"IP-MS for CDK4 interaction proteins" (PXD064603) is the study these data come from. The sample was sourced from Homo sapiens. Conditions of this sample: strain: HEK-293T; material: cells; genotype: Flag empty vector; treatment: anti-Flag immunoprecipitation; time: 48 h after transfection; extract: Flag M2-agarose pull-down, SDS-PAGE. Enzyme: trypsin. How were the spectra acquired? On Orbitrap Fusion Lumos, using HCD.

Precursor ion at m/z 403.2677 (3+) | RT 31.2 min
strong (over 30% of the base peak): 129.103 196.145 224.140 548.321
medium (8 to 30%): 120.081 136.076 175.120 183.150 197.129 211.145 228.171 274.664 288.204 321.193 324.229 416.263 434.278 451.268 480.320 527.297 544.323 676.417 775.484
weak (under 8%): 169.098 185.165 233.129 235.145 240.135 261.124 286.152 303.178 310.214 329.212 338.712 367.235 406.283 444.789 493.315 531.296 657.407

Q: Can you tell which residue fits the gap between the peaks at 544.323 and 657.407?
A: They sit 113.084 apart, and that matches leucine or isoleucine (L/I) (residue mass 113.084).

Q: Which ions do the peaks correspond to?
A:
- 175.120: y1+
- 211.145: b2-NH3+
- 544.323: y4+
- 416.263: y3+
- 324.229: b6-NH3++
- 527.297: y4-NH3+
- 228.171: b2+
- 657.407: y5+
- 303.178: y2+
- 286.152: y2-NH3+

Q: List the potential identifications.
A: VKPLLLQLQR, probability 0.98

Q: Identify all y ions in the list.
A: y1, y2, y3, y4 and y5.